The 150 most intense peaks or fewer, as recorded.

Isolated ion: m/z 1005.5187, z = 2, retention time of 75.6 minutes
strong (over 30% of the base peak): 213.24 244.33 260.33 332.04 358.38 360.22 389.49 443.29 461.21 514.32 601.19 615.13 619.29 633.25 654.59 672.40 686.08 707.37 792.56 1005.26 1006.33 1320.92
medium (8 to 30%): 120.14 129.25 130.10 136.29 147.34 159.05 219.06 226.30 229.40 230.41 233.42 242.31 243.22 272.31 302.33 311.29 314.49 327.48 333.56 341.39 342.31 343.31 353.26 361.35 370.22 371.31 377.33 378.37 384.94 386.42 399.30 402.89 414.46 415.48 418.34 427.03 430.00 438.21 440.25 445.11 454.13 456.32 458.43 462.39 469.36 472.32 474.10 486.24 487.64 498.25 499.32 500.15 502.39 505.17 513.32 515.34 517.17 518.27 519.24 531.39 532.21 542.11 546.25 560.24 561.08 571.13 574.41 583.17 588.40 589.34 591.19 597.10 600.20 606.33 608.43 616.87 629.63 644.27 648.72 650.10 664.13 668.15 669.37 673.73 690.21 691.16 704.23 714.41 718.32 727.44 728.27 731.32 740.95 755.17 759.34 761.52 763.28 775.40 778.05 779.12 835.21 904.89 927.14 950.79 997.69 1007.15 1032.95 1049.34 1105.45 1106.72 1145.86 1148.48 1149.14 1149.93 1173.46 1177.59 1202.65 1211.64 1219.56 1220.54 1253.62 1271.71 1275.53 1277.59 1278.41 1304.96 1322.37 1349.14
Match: SAPDFTATAVVDGAFK(+43.01)EIK
Chance of being right: 0.90
Not ruled out: n/a
Modified residues: carbamylation on K16
Molecular formula: C90H140N22O30
Calculated mass: 2009.0106 Da
Mass error: +6.1 ppm
Intensity explained: 15%
Bonds covered: 10 of 18
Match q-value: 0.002
Protein: Peroxiredoxin-2 (Prdx2, Q61171)
Taxon: Mus musculus
Order taken from the database: S1-A2, P3-F5, V10-A14, I18-K19
Peak identities: {"672.40": "b7-H2O", "389.49": "y3", "1320.92": "y12", "260.33": "y2", "707.37": "y5", "619.29": "b6", "560.24": "y4", "518.27": "b5", "690.21": "b7", "159.05": "b2", "120.14": "Imm-F", "1148.48": "y10", "1219.56": "y11", "371.31": "b4 or y3-H2O", "1220.54": "y11 isotope", "519.24": "b5 isotope", "353.26": "b4-H2O"}

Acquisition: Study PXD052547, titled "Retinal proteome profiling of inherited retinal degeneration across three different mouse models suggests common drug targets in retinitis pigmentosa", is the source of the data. Material from Mus musculus was analysed. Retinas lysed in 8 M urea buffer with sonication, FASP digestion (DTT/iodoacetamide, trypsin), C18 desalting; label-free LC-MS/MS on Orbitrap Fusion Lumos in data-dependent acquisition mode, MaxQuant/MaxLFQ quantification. Conditions of this sample: material: retina; genotype: RhoP23H/WT heterozygous; health: retinitis pigmentosa model (autosomal dominant). The proteins underwent trypsin digestion. How were the spectra acquired? On Orbitrap Fusion Lumos, using HCD. Fragment tolerance: 0.5 m/z.